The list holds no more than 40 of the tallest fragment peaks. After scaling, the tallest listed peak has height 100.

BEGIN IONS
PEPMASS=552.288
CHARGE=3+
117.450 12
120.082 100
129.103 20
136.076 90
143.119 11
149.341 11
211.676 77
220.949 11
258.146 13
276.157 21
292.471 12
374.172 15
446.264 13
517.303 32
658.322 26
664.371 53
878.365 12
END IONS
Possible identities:
1) LPFENGYAVFAGLEK | probable
Theoretical neutral mass: 1653.8403 Da; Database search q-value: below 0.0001; Protein match: Nicotinate phosphoribosyltransferase (pncB, O32090); Protein positions: 45-59
Assigned peaks:
276.157,y(2)
446.264,y(4)
517.303,y(5)
664.371,y(6)
658.322,b(6)
129.103,y(1)-H2O
258.146,y(2)-H2O
374.172,int. PFE
120.082,immonium F
136.076,immonium Y

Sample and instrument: The sample originates from Bacillus subtilis subsp. subtilis str. 168. Sample conditions: strain: 168. The protease here was trypsin. Data were collected on Q Exactive.